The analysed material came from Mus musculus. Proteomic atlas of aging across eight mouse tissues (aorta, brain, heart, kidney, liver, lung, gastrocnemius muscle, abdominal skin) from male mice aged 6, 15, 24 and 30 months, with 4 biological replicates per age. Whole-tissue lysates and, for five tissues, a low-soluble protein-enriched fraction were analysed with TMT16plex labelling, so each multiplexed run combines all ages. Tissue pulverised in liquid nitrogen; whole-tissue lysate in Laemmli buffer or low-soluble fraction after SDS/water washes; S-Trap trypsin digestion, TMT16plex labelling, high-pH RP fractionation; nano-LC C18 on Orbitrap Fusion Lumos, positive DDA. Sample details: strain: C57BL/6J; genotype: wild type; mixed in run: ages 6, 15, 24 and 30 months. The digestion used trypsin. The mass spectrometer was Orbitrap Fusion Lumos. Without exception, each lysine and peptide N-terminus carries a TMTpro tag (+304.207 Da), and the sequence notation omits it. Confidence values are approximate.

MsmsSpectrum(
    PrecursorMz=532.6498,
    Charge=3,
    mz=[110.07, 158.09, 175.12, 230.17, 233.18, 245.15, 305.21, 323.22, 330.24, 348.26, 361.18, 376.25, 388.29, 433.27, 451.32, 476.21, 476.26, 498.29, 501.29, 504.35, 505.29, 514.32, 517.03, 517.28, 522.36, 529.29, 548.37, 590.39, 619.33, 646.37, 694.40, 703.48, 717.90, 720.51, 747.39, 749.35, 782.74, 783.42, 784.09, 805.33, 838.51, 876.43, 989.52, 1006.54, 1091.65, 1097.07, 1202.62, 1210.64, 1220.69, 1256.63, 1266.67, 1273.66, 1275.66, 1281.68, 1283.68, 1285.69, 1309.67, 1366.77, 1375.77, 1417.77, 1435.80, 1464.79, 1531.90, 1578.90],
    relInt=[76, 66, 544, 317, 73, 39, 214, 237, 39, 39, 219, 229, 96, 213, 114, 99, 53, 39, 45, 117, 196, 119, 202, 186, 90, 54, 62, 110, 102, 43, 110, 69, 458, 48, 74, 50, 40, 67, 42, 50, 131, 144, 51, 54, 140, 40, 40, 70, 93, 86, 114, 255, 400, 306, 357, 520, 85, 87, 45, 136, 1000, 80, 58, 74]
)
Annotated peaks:
ion	m/z
y1+	175.12
b1+	376.25
whole tag	305.21
b2+	505.29
b5+	876.43
y6+	1091.65
y2-NH3+	590.39
b3+	619.33
y7+	1220.69
b4+	747.39
y3-NH3+	703.48
y1-NH3+	158.09
b6+	989.52
y3+	720.51
a1+	348.26
Match: AENQELKR
Est. probability: 0.99
Formula: C56[13C]14H120N16[15N]4O21
Calculated mass: 1594.9288 Da
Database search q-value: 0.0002
Species: Mus musculus
Residues the ladder does not order: none